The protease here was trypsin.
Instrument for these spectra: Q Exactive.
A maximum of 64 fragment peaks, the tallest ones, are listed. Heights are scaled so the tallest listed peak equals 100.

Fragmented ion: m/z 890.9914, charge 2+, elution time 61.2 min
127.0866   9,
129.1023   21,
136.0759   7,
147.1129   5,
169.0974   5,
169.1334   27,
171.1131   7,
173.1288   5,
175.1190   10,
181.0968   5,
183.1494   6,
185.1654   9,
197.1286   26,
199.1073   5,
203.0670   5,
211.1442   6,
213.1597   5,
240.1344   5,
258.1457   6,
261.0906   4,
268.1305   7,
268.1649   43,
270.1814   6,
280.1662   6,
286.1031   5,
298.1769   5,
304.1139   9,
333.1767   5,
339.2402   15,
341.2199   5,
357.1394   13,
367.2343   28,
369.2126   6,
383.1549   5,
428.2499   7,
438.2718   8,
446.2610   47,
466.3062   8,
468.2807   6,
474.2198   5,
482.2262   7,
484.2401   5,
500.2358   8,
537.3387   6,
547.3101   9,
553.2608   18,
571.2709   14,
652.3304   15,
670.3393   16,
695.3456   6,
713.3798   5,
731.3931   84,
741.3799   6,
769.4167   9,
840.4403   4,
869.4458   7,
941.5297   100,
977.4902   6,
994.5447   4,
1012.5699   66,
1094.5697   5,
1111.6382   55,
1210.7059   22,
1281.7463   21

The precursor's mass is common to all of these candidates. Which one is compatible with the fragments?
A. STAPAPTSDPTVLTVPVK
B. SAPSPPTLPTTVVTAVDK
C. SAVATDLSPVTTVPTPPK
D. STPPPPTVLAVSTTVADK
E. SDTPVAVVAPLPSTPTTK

Final answer: E, SDTPVAVVAPLPSTPTTK. Compare the matched b and y ions: 1 for A, 1 for B, 3 for C, 2 for D and 16 for E.

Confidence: 99%
Interpreted peaks: 941.5297 y9; 731.3931 y7; 1012.5699 y10; 1111.6382 y11; 446.2610 y4; 268.1649 PVA internal; 367.2343 PVAV internal; 169.1334 PV-CO internal; 197.1286 PV internal; 1210.7059 y12; 129.1023 y1-H2O; 1281.7463 y13; 553.2608 b6-H2O; 670.3393 b7; 652.3304 b7-H2O; 571.2709 b6; 547.3101 y5; 769.4167 b8; 304.1139 b3; 466.3062 PVAVV internal; 500.2358 b5; 428.2499 y4-H2O; 482.2262 b5-H2O; 171.1131 VA internal; 270.1814 VAV internal; 183.1494 PL-CO internal; 211.1442 PL internal; 369.2126 TPVA internal; 280.1662 TPV-H2O internal; 537.3387 PVAVVA internal; 341.2199 AVVA internal; 298.1769 TPV internal; 484.2401 PSTPT internal; 203.0670 b2; 286.1031 b3-H2O; 383.1549 b4-H2O; 713.3798 y7-H2O; 199.1073 TP internal; 181.0968 TP-H2O internal; 147.1129 y1; 169.0974 AP internal; 840.4403 b9